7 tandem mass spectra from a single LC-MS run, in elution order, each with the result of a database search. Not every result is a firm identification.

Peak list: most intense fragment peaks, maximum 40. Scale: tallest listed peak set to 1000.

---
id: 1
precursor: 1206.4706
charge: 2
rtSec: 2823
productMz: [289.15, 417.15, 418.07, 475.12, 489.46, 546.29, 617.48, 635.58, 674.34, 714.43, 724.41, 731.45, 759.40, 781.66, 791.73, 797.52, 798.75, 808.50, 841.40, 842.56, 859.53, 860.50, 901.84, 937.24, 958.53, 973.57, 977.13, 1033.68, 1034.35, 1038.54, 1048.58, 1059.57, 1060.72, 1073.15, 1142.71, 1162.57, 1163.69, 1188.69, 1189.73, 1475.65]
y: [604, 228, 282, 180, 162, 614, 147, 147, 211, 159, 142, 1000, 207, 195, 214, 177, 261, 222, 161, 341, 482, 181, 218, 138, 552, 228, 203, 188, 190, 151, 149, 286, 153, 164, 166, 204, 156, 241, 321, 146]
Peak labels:
- y3, 289.15
- y5, 489.46
- y6, 546.29
- y7, 674.34
- y8, 731.45
- y9, 859.53
- y10, 958.53
- y11, 1059.57
- y12, 1188.69
- y15, 1475.65
- b7, 808.50
- b8, 937.24
- y8-NH3, 714.43
- y9-H2O, 841.40
- b4-H2O, 417.15
- y4 or b4-NH3, 418.07
- y9 13C, 860.50
- y11 13C, 1060.72
Best hit: N[+0.9840]GFDEDEEGDDETVQGQGAEGGR
Estimated confidence: high, 90%
Formula: C94H138N28O47
Theoretical neutral mass: 2410.9269 Da
Bond coverage: 11 of 22
Neutral mass: 2410.927 Da

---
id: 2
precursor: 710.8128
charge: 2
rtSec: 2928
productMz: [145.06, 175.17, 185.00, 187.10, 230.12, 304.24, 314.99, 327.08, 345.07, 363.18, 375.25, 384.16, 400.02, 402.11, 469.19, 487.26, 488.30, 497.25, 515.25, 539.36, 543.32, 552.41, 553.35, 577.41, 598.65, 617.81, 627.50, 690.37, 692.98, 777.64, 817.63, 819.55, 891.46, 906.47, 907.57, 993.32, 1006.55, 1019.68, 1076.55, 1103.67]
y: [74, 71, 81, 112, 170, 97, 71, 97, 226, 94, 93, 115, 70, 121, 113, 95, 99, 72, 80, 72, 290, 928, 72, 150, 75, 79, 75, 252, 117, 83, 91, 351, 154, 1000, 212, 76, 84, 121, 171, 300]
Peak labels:
- y1, 175.17
- y2, 304.24
- y3, 375.25
- y4, 488.30
- y6, 690.37
- y7, 819.55
- y8, 906.47
- y9, 1019.68
- y10, 1076.55
- b3, 230.12
- b4, 345.07
- b5, 402.11
- b6, 515.25
- b4-H2O, 327.08
- b5-H2O, 384.16
- b6-H2O, 497.25
- a2, 145.06
- a6, 487.26
- y8 13C, 907.57
Best hit: N[+0.9840]GGDGLSESDLAER
Estimated confidence: very high, 98%
Formula: C55H89N17O27
Theoretical neutral mass: 1419.6114 Da
Bond coverage: 10 of 13
Neutral mass: 1419.611 Da

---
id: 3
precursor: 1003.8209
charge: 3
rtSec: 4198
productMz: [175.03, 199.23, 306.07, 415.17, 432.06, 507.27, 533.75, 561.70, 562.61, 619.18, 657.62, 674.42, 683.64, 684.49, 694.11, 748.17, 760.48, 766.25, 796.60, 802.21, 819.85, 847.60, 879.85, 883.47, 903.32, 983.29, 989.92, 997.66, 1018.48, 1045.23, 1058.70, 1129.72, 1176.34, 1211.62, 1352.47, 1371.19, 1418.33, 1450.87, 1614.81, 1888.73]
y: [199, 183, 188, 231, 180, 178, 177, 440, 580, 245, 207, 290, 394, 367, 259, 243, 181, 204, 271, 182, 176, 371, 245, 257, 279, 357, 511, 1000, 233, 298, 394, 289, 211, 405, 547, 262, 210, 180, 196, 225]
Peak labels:
- y1, 175.03
- y2, 306.07
- y7^2, 432.06
- y9^2, 561.70
- y10^2, 619.18
- y11^2, 683.64
- y23^2, 1176.34
- b27^2, 1352.47
- precursor-H2O^3, 997.66
Best hit: IREATSAGAATIGASGLDEDMEAIRSEMR via the M+1 peak
Estimated confidence: high, 90%
Formula: C121H206N38O47S2
Theoretical neutral mass: 3007.4339 Da
Bond coverage: 7 of 28
Neutral mass: 3008.441 Da (M+1 peak)

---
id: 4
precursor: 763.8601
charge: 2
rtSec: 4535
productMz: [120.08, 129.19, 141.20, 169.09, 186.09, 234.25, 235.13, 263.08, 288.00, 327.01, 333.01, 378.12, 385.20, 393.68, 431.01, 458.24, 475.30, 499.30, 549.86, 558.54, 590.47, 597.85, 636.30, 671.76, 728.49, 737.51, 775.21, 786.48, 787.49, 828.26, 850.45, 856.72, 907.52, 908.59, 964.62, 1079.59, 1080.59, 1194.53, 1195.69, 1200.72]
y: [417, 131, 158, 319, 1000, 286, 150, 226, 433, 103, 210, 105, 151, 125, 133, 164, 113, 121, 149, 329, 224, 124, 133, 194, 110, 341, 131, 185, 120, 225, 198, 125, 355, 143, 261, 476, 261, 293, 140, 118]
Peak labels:
- y2, 234.25
- y4, 475.30
- y5, 590.47
- y6, 737.51
- y7, 850.45
- y8, 907.52
- y9, 964.62
- y10, 1079.59
- y11, 1194.53
- y11^2, 597.85
- y13^2, 728.49
- b2, 186.09
- b3, 333.01
- y1-H2O, 129.19
- y4-NH3, 458.24
- b2-NH3, 169.09
- b4-NH3, 431.01
- F immonium, 120.08
- y8 13C, 908.59
- y10 13C, 1080.59
- y11 13C, 1195.69
Best hit: ANFDN[+0.9840]GGLFDQLSK
Estimated confidence: very high, 98%
Formula: C67H99N17O24
Theoretical neutral mass: 1525.7049 Da
Bond coverage: 11 of 13
Neutral mass: 1525.706 Da

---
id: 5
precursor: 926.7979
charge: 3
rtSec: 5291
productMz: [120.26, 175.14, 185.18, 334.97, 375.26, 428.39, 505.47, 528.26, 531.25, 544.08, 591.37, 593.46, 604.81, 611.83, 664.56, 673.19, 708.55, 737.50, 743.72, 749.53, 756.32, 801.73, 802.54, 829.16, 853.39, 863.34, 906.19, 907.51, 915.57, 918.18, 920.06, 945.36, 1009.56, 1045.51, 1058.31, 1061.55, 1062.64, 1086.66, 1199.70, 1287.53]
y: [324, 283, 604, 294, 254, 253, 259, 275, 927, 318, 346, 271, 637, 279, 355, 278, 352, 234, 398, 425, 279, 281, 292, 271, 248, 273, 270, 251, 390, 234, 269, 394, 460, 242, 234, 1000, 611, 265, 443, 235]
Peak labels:
- y8, 907.51
- y10, 1061.55
- y10^2, 531.25
- b2, 185.18
- b11, 1086.66
- b12, 1199.70
- b13^2, 664.56
- y7-H2O, 802.54
- F immonium, 120.26
- y10 13C, 1062.64
Best hit: LALN[+0.9840]TDGTLEGLQAATFPGSSETVQEK
Estimated confidence: low, 50%
Neutral mass: 2777.372 Da

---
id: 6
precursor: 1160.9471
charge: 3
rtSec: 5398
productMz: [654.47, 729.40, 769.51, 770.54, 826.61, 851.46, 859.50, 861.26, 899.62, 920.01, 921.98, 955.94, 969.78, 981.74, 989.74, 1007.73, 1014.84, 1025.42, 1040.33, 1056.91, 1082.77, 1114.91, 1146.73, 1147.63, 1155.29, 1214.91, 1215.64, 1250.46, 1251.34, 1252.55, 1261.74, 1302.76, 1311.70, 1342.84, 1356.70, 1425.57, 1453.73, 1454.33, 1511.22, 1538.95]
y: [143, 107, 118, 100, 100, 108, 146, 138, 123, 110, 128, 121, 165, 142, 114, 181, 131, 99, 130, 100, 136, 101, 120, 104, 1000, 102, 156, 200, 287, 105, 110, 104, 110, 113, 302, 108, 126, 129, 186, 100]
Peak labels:
- y8, 859.50
- y17^2, 899.62
- y21^2, 1114.91
- y23^2, 1214.91
- y24^2, 1250.46
- y26^2, 1356.70
- y28^2, 1453.73
- b7, 769.51
- b9, 981.74
- b17^2, 920.01
- b18^2, 969.78
- b20^2, 1082.77
- b25^2 or a13, 1311.70
Best hit: LTFVNGHLVASLSDLDRVPEGVTVTPLNEAMGK via the M+1 peak
Estimated confidence: high, 85%
Formula: C153H251N41O49S
Theoretical neutral mass: 3478.8130 Da
Bond coverage: 10 of 32
Neutral mass: 3479.819 Da (M+1 peak)

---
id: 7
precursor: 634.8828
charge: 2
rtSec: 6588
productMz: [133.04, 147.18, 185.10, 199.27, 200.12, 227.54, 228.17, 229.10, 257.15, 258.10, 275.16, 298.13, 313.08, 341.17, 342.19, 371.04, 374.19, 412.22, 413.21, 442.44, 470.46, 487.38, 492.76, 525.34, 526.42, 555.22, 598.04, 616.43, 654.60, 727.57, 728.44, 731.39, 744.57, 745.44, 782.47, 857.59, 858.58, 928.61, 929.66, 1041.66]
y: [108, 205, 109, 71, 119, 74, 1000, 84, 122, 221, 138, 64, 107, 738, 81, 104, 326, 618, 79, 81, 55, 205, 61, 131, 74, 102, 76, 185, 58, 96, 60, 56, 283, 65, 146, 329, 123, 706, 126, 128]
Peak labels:
- y1, 147.18
- y2, 275.16
- y3, 374.19
- y4, 487.38
- y5, 616.43
- y6, 744.57
- y7, 857.59
- y8, 928.61
- y9, 1041.66
- b2, 228.17
- b3, 341.17
- b4, 412.22
- b5, 525.34
- b7, 782.47
- y2-H2O, 257.15
- y2-NH3, 258.10
- y4-NH3, 470.46
- a2, 200.12
- b4 13C, 413.21
- y6 13C, 745.44
- y7 13C, 858.58
- y8 13C, 929.66
Best hit: [+43.0058]-ALIALQELVQK
Estimated confidence: high, 90%
Formula: C57H101N15O17
Theoretical neutral mass: 1267.7500 Da
Bond coverage: 9 of 10
Neutral mass: 1267.751 Da

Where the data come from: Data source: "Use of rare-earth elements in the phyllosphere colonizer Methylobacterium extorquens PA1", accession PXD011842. Derived from Methylorubrum extorquens PA1. Sample details: strain: PA1; material: bacterial cells. Digestion: trypsin. The mass spectrometer used was Orbitrap Fusion, with HCD as the fragmentation method. Expect fragment mass errors of up to 0.5 m/z.